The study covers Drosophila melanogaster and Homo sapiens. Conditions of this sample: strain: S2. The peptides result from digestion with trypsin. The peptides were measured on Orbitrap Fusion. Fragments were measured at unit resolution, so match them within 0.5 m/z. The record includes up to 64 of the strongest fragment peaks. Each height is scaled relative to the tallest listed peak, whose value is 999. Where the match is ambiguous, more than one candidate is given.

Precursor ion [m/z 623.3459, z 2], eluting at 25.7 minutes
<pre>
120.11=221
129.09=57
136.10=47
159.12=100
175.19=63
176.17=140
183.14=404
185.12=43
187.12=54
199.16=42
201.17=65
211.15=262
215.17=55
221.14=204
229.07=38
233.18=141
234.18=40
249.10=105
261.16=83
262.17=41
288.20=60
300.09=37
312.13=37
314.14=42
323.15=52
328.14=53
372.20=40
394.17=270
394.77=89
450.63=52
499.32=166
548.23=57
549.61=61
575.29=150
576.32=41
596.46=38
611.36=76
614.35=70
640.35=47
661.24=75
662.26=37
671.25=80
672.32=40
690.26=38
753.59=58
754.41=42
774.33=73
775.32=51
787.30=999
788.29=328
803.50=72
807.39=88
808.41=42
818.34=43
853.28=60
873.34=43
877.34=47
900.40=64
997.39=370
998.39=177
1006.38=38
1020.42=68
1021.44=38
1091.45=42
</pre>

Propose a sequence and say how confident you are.
FTPLPDSLISR, high

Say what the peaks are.
175.19 [y1] | 575.29 [y5] | 288.20 [y5(2+)] | 690.26 [y6] | 787.30 [y7] | 394.17 [y7(2+)] | 900.40 [y8] | 997.39 [y9] | 499.32 [y9(2+)] | 249.10 [b2] | 671.25 [b6] | 328.14 [b3-18] | 853.28 [b8-18] | 221.14 [a2] | 614.35 [prec-18(2+)] | 576.32 [y5 M+1] | 788.29 [y7 M+1] | 998.39 [y9 M+1]